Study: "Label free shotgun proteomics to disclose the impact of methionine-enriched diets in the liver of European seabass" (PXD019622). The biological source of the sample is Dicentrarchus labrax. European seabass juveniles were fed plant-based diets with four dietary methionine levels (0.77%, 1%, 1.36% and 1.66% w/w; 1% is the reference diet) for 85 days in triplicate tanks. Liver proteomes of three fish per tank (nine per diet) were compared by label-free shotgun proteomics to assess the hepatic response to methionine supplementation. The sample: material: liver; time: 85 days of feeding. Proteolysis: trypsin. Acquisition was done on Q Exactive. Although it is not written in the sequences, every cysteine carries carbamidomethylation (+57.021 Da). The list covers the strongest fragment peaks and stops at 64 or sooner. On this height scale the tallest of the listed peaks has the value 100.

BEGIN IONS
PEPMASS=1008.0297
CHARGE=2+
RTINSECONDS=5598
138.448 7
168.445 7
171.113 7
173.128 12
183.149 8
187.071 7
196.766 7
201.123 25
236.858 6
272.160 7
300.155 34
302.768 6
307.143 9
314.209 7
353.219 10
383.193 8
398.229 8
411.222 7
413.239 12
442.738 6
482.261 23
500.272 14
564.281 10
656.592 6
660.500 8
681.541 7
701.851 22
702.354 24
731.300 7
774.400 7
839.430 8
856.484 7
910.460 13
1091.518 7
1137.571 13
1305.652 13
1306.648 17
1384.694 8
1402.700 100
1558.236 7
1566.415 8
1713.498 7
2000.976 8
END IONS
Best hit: TVIGELPPASSGSALAASVCK
Estimated confidence: probable
Chemical formula: C86H147N23O30S | Precursor error: +2.2 ppm | Matched intensity: 69% | Cleavages seen: 8 of 20 | Taxon: Dicentrarchus labrax | Observed mass: 2014.045 Da | Order not shown by the fragments: T1-V2, G4-E5, P8-A9, S10-A16, A17-V19, C20-K21
What each peak is:
- 1402.700: y15
- 300.155: internal IGE
- 201.123: b2
- 702.354: y15++ M+1
- 482.261: b5-H2O
- 701.851: y15++
- 1306.648: y14 M+1
- 500.272: b5
- 1137.571: y12
- 1305.652: y14
- 173.128: a2
- 413.239: internal IGEL
- 353.219: b4-H2O
- 564.281: y5
- 307.143: y2
- 1384.694: y15-H2O
- 187.071: internal GE
- 314.209: b3
- 171.113: internal IG
- 272.160: internal SAL